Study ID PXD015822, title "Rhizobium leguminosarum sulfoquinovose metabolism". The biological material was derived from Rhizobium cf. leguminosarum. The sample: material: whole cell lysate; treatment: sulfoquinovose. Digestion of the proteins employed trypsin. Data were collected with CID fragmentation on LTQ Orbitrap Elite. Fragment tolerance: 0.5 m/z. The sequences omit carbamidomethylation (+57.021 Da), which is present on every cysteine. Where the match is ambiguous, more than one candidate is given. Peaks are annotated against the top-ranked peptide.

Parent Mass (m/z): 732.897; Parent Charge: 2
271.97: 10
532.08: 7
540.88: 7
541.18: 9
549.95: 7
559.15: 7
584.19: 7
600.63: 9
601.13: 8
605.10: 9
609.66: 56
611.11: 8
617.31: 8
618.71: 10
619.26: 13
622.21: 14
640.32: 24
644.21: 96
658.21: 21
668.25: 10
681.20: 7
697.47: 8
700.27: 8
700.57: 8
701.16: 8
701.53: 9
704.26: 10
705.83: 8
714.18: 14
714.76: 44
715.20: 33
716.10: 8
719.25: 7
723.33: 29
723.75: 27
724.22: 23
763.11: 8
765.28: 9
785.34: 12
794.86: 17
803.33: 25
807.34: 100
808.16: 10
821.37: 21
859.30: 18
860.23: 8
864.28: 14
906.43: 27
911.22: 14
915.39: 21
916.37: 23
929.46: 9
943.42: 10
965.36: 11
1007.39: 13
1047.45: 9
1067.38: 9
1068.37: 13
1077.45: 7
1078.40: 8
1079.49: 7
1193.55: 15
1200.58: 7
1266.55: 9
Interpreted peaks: y2+ (271.97) | b6-H2O+ (541.18) | b6+ (559.15) | b7-H2O+ (640.32) | y5+ (644.21) | b7+ (658.21) | precursor-H2O++ (723.75) | b8-H2O+ (803.33) | y6+ (807.34) | y6+ isotope (808.16) | b8+ (821.37) | y7+ (906.43) | y8+ (1007.39) | b10-H2O+ (1047.45) | y9-NH3+ (1077.45) | b11+ (1193.55) | y11+ (1266.55)
Assignment: VVATSTVYPFQPR
Est. probability: 0.99
Chemical formula: C68H105N17O19 | Cleavages seen: 6 of 12 | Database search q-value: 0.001 | Order taken from the database: A3-S5, P9-Q11, P12-R13